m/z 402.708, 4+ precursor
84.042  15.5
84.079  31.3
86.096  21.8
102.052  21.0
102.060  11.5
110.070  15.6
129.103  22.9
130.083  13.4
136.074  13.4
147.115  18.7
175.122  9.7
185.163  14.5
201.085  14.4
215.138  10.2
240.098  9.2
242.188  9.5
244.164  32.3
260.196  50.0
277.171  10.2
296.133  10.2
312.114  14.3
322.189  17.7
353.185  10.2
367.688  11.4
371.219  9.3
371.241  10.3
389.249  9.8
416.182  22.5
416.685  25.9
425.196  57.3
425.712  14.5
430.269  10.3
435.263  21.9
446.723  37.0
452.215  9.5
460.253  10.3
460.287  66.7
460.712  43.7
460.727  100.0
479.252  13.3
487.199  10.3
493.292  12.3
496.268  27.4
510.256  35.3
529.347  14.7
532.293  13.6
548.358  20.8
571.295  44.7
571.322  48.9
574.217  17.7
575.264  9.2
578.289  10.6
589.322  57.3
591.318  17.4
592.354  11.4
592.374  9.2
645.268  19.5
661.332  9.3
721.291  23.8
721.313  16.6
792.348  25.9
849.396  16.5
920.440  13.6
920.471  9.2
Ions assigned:
147.115	y1
260.196	y2
389.249	y3
460.287	y4
589.322	y5
571.295	b5
367.688	b6^2+
849.396	b7
425.196	b7^2+
920.440	b8
460.712	b8^2+
510.256	b9^2+
129.103	y1-H2O
242.188	y2-H2O
571.322	y5-H2O
371.219	y7-H2O^2+
416.685	b7-NH3^2+
452.215	b8-NH3^2+
487.199	internal-AHYD
86.096	imm(L/I)
110.070	imm(H)
136.074	imm(Y)
Shortlist:
1. KFSAHYDAVEAELK: 99%
Formula: C73H110N18O23 | Intensity explained: 45% | Backbone bonds with an ion: 9 of 13 | Order not fixed by the main ion series: K1-H5

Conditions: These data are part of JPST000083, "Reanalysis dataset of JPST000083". Source species: Homo sapiens. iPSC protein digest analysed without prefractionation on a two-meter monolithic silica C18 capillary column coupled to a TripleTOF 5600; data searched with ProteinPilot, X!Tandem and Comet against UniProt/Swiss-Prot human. Conditions of this sample: strain: 414C2 induced pluripotent stem cell line; material: cells. The digesting enzyme was trypsin. Acquired on TripleTOF 5600.